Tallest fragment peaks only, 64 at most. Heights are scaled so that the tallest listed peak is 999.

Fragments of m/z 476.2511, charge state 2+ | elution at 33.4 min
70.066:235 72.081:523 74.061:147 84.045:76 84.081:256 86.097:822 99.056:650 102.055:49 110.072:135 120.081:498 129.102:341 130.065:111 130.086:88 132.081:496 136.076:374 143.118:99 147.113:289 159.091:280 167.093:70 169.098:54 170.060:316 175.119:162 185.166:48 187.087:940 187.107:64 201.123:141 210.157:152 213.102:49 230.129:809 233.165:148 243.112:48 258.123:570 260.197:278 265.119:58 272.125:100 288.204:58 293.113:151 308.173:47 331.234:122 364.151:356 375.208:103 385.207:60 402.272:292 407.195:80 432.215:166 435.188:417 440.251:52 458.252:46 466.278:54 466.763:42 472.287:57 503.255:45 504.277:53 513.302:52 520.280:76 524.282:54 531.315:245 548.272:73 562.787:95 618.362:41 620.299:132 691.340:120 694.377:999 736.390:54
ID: AWYEAAIK (99%)
Mods: none; Formula: C46H66N10O12; Calculated monoisotopic mass: 950.4862 Da; Precursor mass error: +1.6 ppm; Matched intensity: 52%; Bonds covered: 6 of 7; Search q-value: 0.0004; Measured neutral mass: 950.488 Da; Stretches of unproven order: A1-W2
Peak identities: 147.113 (y1), 260.197 (y2), 331.234 (y3), 402.272 (y4), 531.315 (y5), 694.377 (y6), 258.123 (b2), 129.102 (y1-H2O), 130.086 (y1-NH3), 513.302 (y5-H2O), 432.215 (y7-NH3++), 230.129 (a2), 272.125 (internal EAA), 364.151 (internal YEA), 385.207 (internal EAAI), 435.188 (internal YEAA), 84.045 (Imm-E-H2O), 84.081 (Imm-K-NH3), 86.097 (Imm-L/I), 102.055 (Imm-E), 136.076 (Imm-Y), 159.091 (Imm-W)

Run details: This sample is of Toxoplasma gondii GT1 origin. Tachyzoite lysates immunoprecipitated with anti-HA (Protein A beads); inputs urea/trypsin digested, IPs digested with iST kit (Trypsin/LysC); nanoLC C18 90 min gradient on Q Exactive HF, DDA top20 HCD. The proteins underwent trypsin digestion.